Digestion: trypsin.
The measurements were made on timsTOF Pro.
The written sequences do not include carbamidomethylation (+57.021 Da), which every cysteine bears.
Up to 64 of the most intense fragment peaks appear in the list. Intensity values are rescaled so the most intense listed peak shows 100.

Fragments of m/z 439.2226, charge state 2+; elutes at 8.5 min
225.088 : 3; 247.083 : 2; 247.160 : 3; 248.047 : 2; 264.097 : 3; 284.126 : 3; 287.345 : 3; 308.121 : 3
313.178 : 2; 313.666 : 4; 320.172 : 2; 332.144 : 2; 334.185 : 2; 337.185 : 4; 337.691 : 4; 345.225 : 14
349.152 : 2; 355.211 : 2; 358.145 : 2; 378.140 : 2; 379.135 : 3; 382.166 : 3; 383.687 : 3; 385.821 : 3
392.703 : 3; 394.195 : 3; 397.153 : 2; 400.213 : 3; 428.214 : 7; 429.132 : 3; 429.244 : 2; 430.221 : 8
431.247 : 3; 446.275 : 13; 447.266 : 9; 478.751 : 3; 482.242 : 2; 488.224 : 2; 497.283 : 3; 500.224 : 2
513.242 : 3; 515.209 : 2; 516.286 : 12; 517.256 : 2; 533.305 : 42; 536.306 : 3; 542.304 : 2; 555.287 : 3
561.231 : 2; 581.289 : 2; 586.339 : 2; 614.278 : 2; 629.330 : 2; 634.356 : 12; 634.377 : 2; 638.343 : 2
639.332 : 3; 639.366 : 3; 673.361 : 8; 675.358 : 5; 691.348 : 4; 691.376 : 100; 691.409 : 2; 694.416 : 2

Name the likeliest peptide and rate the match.
GEGTSTVAR (near certain, 99%)

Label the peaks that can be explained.
337.19 is y7-H2O 2+; 345.23 is y3; 429.24 is y4-NH3; 430.22 is precursor-H2O 2+; 446.28 is y4; 515.21 is b6-H2O; 516.29 is y5-NH3; 533.31 is y5; 614.28 is b7-H2O; 634.36 is y6; 673.36 is y7-H2O; 691.38 is y7

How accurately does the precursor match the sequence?
The m/z should be 439.2223 in theory, so the error is +0.6 ppm.